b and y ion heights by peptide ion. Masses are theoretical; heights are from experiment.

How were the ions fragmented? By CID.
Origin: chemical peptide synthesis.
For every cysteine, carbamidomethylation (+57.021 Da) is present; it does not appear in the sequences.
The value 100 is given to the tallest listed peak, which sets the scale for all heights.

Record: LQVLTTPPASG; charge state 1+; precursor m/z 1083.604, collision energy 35
1) 331.161|1 "y4"
2) 428.214|100 "y5"
3) 529.262|11 "y6"
4) 555.350|1 "b5"
5) 630.309|4 "y7"
6) 656.398|12 "b6"
7) 743.393|4 "y8"
8) 753.451|1 "b7"
9) 842.462|4 "y9"
10) 921.540|14 "b9"
11) 970.520|1 "y10"
12) 1008.572|50 "b10"

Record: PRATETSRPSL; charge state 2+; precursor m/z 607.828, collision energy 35
1) 219.134|6 "y2"
2) 254.161|18 "b2"
3) 316.187|24 "y3"
4) 426.246|6 "b4"
5) 450.238|100 "b8^2"
6) 472.288|3 "y4"
7) 481.251|6 "y9^2"
8) 498.765|3 "b9^2"
9) 542.281|27 "b10^2"
10) 555.289|36 "b5"
11) 559.320|27 "y5"
12) 656.336|6 "b6"
13) 660.367|52 "y6"
14) 743.368|6 "b7"
15) 789.410|12 "y7"
16) 890.458|9 "y8"
17) 899.469|6 "b8"
18) 961.495|55 "y9"

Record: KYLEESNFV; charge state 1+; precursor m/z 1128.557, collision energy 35
1) 379.198|1 "y3"
2) 405.250|3 "b3"
3) 534.292|9 "b4"
4) 663.335|14 "b5"
5) 724.315|3 "y6"
6) 750.367|14 "b6"
7) 837.399|5 "y7"
8) 864.410|24 "b7"
9) 1000.462|5 "y8"
10) 1011.478|100 "b8"